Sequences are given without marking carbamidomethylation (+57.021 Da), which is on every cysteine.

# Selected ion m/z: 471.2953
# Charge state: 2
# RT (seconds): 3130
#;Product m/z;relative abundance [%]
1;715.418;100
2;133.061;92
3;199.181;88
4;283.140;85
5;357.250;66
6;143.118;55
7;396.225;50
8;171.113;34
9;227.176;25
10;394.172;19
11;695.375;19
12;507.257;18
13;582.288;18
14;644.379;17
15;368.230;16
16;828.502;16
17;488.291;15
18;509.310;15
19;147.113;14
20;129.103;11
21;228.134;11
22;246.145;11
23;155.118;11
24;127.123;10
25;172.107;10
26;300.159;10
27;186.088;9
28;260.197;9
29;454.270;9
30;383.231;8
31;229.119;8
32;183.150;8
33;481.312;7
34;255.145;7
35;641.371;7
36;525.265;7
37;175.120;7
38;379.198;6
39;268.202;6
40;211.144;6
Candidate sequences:
  IIAGVMPLK: 99%
Elemental formula: C44H80N10O10S | Monoisotopic mass: 940.5780 Da | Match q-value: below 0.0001 | Neutral mass: 940.576 Da
Marked peaks: 129.10 y(1)-H2O, 147.11 y(1), 199.18 a(2), 227.18 b(2), 228.13 int. AGV, 260.20 y(2), 357.25 y(3), 488.29 y(4), 644.38 y(6), 715.42 y(7), 828.50 y(8)

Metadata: The sample analysed here came from Moorella thermoacetica ATCC 39073. The sample: strain: ATCC 39073. Proteolysis: trypsin. Instrument used: Orbitrap Fusion Lumos. Fragmentation used: HCD.